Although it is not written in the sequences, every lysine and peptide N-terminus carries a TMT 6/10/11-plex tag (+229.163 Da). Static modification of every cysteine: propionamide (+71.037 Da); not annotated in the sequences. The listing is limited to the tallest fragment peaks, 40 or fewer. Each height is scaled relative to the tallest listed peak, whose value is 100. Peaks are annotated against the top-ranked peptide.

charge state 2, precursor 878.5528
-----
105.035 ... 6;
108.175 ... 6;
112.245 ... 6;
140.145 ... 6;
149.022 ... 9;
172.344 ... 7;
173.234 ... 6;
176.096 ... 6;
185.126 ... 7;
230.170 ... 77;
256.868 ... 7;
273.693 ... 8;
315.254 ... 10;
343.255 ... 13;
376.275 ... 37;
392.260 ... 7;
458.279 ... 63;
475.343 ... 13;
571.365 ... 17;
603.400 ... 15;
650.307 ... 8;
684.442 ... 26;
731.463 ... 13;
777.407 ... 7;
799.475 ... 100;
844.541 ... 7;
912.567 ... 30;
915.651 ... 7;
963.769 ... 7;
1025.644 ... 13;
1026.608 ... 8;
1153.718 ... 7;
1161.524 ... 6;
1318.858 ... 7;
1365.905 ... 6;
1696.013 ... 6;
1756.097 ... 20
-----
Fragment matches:
230.170 cleaved tag
315.254 a1
343.255 b1
376.275 y1
458.279 b2
475.343 y2
571.365 b3
603.400 y3
684.442 b4
731.463 y4
799.475 b5
844.541 y5
912.567 b6
1025.644 b7
1153.718 b8
1756.097 precursor
Best match: LDLLDILQQVK, near certain
Mods: only the fixed ones
Elemental formula: C75[13C]8H144N16[15N]2O22
Calculated monoisotopic mass: 1755.0912 Da
Precursor mass error: -0.1 ppm
Bond coverage: 10 of 10
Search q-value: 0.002
From protein: 2',3'-cyclic-nucleotide 3'-phosphodiesterase (Cnp, P16330)
Location: 345-355
Protein's organism: Mus musculus
Observed mass: 1755.091 Da

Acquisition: Sampled organism(s): Mus musculus. The sample: material: brain myelin; mixed conditions: wild type and FA2H knockout at 6, 13 and 17 months. enzyme=trypsin. Measurements were performed with LTQ Orbitrap Velos as the instrument. Where isotope peaks gave a fragment's charge, it was converted to its singly charged m/z.